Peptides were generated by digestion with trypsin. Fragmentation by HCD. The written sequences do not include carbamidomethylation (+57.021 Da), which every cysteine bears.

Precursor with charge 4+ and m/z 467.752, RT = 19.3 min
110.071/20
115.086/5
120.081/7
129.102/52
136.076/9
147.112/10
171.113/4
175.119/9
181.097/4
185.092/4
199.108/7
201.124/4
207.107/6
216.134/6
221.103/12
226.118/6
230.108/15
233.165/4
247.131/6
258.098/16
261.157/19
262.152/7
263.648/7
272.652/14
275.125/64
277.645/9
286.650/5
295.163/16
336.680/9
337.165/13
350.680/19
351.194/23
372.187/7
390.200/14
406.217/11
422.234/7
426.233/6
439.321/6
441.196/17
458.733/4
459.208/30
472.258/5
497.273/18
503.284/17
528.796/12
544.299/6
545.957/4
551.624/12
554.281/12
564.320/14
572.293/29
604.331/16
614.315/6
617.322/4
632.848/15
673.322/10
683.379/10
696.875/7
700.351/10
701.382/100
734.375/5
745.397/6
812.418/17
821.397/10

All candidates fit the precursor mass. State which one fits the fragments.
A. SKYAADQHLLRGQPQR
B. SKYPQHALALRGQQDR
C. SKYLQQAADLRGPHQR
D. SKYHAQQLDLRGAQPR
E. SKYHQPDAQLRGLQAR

B: SKYPQHALALRGQQDR.

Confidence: firm, 99%
Ions assigned:
  110.071 H immonium
  497.273 y13³⁺
  632.848 y11²⁺
  564.320 y10²⁺
  551.624 y14³⁺
  528.796 y9²⁺
  136.076 Y immonium
  175.119 y1
  199.108 b2-NH3
  696.875 y12²⁺
  422.234 y11³⁺
  216.134 b2
  745.397 y13²⁺
  472.258 y8²⁺
  181.097 b3-H2O²⁺
Looks chimeric with: HHPSIQPTLEGGK (3+), giving y1 147.112, y3 261.157, b2 275.125, y4 390.200, b4 459.208, y5 503.284, b5 572.293, y6 604.331, b6 700.351, y7 701.382